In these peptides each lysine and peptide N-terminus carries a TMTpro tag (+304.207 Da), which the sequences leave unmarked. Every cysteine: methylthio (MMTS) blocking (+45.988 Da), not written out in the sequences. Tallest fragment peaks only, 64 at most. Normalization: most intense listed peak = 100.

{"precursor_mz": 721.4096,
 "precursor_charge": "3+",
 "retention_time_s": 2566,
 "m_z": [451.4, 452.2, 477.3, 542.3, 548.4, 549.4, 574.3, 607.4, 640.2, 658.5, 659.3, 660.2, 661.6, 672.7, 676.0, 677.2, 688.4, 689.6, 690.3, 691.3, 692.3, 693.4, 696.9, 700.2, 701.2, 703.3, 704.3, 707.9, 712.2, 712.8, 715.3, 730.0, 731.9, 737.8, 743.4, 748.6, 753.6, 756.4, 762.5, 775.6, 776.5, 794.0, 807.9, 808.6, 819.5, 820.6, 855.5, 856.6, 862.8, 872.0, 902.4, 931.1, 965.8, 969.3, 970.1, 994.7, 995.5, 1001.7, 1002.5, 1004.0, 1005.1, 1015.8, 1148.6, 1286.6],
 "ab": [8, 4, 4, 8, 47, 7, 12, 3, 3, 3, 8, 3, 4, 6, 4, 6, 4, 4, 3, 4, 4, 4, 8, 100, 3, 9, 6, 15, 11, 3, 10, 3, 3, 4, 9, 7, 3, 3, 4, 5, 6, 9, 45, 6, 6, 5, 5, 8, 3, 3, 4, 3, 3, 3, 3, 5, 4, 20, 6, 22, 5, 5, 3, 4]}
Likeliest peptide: M[+15.9949]LREPAEPVAAEPK
Chance of being right: 0.99
Modified residues: oxidation on M1; Mass error: +0.3 ppm; Matched intensity: 35%; Bond coverage: 6 of 13; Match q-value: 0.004
Peaks accounted for: y1 451.4 | y2 548.4 | y2+i 549.4 | b7(2+) 574.3 | b3-H2O 703.3 | b10(2+) 707.9 | b11(2+) 743.4 | y4 748.6 | b12(2+) 807.9 | y5 819.5 | b6-NH3 1001.7 | b6-NH3+i 1002.5

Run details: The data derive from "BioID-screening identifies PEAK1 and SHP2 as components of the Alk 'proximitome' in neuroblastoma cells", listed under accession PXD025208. The biological source of the sample is Homo sapiens. Protease for the digest: trypsin. Spectra from Orbitrap Fusion Lumos, fragmentation method CID. MS2 resolution: low (0.5 m/z tolerance).